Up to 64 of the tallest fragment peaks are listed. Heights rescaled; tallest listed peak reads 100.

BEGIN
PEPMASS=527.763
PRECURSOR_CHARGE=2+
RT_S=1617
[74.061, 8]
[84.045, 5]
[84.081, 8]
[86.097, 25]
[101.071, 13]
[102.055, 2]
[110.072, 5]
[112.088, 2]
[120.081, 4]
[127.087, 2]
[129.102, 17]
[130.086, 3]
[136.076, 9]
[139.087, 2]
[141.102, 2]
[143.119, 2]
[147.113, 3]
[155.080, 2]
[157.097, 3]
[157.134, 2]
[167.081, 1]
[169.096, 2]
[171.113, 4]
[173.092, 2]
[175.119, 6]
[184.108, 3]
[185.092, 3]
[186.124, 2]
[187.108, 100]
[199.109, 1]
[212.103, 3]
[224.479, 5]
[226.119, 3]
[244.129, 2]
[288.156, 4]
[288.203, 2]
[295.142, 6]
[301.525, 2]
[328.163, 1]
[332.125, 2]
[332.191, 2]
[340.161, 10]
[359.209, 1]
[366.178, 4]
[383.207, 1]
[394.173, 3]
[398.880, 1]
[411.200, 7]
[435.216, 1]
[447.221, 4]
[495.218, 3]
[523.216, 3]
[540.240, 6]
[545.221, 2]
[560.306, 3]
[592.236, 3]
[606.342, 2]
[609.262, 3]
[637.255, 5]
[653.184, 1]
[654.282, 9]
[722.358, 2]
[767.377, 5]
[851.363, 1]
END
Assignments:
y2 +PA: 187.11
y3 +T: 288.16
b2 +(+57.02)-GP: 212.10
b3 +Q: 340.16
b4 +A: 411.20
b5 +E: 540.24
b6 +N: 654.28
b7 +I: 767.38
y2-H2O: 169.10
b4-NH3: 394.17
b5-NH3: 523.22
b6-NH3: 637.26
a2: 184.11
int. TP-CO: 171.11
int. TP: 199.11
int. PQ: 226.12
T immonium: 74.06
E-H2O immonium: 84.05
L/I immonium: 86.10
Q immonium: 101.07
E immonium: 102.06
Match: (+57.02)-GPQAENITPA [0.70]
Measured neutral mass: 1053.511 Da

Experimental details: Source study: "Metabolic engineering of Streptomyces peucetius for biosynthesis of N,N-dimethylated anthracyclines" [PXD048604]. The specimen is from Streptomyces peucetius subsp. caesius. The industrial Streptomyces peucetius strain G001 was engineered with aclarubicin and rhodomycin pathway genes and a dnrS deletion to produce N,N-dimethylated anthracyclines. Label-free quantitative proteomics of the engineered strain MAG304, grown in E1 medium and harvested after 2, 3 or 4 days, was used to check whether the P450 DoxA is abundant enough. Enzymatic digestion was performed using trypsin. Instrument = Q Exactive HF; fragmentation = HCD.